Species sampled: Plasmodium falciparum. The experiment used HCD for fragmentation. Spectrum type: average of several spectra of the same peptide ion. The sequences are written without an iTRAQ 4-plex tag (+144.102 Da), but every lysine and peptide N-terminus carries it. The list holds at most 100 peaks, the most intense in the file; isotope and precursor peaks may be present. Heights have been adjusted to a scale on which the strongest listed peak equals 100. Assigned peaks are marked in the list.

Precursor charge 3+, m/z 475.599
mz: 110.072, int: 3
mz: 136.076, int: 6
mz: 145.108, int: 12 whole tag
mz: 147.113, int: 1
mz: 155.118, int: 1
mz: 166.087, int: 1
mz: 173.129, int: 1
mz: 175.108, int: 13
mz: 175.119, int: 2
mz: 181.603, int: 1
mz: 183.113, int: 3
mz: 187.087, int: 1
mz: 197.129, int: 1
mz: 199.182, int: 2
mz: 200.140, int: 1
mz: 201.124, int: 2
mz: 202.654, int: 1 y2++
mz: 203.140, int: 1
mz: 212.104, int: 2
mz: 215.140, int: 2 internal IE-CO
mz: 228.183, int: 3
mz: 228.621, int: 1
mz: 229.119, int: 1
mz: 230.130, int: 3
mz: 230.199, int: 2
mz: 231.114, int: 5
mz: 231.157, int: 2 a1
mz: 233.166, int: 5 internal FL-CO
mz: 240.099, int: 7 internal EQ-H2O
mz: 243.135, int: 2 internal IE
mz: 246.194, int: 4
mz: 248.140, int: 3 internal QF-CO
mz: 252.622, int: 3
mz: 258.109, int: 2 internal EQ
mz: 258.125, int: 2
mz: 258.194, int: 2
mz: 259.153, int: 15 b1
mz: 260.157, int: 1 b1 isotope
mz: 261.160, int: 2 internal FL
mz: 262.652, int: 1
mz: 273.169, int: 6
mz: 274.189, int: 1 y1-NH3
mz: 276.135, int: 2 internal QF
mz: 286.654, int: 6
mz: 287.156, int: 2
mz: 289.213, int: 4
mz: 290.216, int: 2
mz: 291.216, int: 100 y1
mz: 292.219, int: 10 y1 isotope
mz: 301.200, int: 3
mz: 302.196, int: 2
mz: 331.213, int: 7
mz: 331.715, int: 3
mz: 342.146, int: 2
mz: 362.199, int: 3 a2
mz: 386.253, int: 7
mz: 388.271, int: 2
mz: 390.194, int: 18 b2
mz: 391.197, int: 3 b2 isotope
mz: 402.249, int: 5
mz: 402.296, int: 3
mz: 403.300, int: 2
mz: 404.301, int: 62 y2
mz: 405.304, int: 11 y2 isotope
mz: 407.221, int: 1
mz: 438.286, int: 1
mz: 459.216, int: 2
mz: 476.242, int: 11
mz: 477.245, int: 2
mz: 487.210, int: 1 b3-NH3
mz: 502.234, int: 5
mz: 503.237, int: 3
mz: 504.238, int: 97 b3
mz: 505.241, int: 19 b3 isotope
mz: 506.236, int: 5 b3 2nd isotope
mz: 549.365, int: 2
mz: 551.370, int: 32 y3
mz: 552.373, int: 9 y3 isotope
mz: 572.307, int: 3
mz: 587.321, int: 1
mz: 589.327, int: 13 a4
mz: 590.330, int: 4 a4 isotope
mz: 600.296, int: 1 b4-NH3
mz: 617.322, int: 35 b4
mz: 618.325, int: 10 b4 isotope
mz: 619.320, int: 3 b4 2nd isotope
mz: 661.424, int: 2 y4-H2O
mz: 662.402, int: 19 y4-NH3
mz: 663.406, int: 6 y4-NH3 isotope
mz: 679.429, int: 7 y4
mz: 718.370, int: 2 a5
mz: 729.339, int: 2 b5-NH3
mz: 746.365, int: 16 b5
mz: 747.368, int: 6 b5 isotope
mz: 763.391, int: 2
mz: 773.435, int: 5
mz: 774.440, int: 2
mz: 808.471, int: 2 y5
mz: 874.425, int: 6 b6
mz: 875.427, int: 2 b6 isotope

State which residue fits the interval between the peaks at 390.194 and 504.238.
The distance between the peaks is 114.044, which fits the residue mass of asparagine (N), 114.043.

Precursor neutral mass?
Taking the proton mass 1.00728 off the m/z and then multiplying by 3 gives 1423.775 Da.

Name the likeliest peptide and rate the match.
NMNIEQFLK
Certainty: very strong